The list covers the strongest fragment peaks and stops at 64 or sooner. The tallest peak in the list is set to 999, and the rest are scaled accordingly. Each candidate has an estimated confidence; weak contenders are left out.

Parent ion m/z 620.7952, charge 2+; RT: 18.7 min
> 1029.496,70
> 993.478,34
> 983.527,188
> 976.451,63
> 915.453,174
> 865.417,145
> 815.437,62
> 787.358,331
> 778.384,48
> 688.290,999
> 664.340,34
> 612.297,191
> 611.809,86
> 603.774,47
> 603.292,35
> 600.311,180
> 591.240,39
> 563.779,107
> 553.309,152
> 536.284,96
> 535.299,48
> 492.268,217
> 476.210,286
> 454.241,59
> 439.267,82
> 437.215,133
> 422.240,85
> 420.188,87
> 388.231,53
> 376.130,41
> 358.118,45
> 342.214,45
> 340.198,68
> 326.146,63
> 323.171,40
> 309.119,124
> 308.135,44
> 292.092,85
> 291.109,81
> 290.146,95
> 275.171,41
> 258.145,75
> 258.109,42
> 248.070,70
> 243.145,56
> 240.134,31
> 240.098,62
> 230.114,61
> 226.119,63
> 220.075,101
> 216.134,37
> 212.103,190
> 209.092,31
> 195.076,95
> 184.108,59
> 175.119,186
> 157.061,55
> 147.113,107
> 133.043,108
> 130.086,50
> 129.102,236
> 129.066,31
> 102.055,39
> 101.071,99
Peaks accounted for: 175.12 y1+ +R; 290.15 y2+ +D; 476.21 y4+ +GE; 591.24 y5+ +D; 688.29 y6+ +P; 787.36 y7+ +V; 915.45 y8+ +K; 1029.50 y9+ +N; 563.78 y10++ +P; 212.10 b2+ +NP; 326.15 b3+ +N; 454.24 b4+ +K; 553.31 b5+ +V; 195.08 b2-NH3+; 308.14 b3-H2O+; 309.12 b3-NH3+; 437.22 b4-NH3+; 535.30 b5-H2O+; 536.28 b5-NH3+; 184.11 a2+; 243.15 NK internal; 340.20 PNK internal; 342.21 NKV internal; 439.27 PNKV internal; 102.06 E immonium
Peptide call: NPNKVPDGEDR
Chance of being right: 0.90
Modified residues: none
Explained intensity: 54%
Cleavages seen: 9 of 10
Organism: Mus musculus
Order taken from the database: G8-E9
Likely interfering peptide: C(+57.02)SQSNNQFQK (2+), giving 147.11 y1+; 248.07 b2+; 275.17 y2+; 376.13 b3+; 422.24 y3+; 664.34 y5+; 778.38 y6+; 865.42 y7+; 993.48 y8+

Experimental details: The sample was prepared from Mus musculus. Digest: trypsin. MS instrument: Q Exactive Plus | fragmentation: HCD.